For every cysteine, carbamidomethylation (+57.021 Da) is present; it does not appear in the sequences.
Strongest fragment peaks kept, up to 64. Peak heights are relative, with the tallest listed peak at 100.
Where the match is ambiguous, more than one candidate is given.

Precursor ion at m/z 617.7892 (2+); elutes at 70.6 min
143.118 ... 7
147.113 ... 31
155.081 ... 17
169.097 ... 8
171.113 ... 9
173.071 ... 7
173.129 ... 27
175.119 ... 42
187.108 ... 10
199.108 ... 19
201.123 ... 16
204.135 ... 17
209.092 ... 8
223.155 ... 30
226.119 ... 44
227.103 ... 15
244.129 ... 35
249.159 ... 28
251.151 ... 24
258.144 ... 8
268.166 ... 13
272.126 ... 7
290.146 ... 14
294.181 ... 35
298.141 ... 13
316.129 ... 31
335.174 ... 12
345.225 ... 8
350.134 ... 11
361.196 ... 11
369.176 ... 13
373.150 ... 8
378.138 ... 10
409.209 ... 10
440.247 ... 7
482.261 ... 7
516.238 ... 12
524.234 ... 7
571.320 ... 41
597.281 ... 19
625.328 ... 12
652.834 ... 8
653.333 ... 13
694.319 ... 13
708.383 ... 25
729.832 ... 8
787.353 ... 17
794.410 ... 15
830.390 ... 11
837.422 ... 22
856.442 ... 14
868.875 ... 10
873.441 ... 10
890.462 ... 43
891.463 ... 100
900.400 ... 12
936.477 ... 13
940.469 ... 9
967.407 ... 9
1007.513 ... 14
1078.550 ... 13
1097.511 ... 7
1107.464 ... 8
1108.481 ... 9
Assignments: [(147.11, "y1 +K"), (204.14, "y2 +G"), (335.17, "y3 +M"), (1097.51, "y9"), (251.15, "b2 +HL"), (900.40, "b7"), (187.11, "y2-NH3"), (967.41, "y8-NH3"), (361.20, "b3-H2O"), (223.16, "a2")]
ID: HLQQMFDMGK
Chance of being right: 0.99
Close rivals: -
Matched intensity: 15%
Bonds covered: 5 of 9
Neutral mass: 1233.564 Da
Order not shown by the fragments: Q3-D7

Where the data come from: Species of origin: Rattus norvegicus. Sample details: strain: Sprague-Dawley; material: liver; treatment: disulfiram; dose: 100 mg/kg body weight; medium: standard diet; time: 12 weeks. The digest was prepared with trypsin. MS instrument: Q Exactive | fragmentation: HCD.